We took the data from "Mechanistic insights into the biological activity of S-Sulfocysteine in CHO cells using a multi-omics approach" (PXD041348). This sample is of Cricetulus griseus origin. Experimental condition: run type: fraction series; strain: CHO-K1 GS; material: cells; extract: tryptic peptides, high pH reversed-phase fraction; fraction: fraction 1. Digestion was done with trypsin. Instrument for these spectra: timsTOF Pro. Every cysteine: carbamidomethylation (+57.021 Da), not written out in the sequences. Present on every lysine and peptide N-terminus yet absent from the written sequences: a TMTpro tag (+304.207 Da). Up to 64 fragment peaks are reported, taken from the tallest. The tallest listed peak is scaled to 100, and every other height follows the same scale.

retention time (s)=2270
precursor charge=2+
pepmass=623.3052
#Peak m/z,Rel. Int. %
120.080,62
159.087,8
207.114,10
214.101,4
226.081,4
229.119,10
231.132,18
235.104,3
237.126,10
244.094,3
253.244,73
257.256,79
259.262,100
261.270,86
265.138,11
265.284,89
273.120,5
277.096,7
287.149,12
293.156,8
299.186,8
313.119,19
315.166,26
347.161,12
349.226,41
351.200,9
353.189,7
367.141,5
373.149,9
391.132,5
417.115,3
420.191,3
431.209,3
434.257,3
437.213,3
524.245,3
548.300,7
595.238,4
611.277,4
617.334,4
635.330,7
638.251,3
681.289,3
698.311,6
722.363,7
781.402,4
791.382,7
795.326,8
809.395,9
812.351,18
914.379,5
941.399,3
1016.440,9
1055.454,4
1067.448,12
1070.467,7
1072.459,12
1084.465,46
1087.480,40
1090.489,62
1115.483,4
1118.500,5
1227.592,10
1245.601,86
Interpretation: ENSSSFDR, 90%
Modifications: only the fixed ones
Theoretical neutral mass: 1244.5958 Da
Precursor error: +0.1 ppm
Backbone bonds with an ion: 5 of 7
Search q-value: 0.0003
Labelled peaks: 120.08 imm. F, 273.12 y2-NH3, 420.19 y3-NH3, 434.26 b1, 437.21 y3, 524.25 y4, 548.30 b2, 611.28 y5, 635.33 b3, 681.29 y6-NH3, 698.31 y6, 722.36 b4, 781.40 a5, 791.38 b5-H2O, 795.33 y7-NH3, 809.40 b5, 812.35 y7, 1245.60 p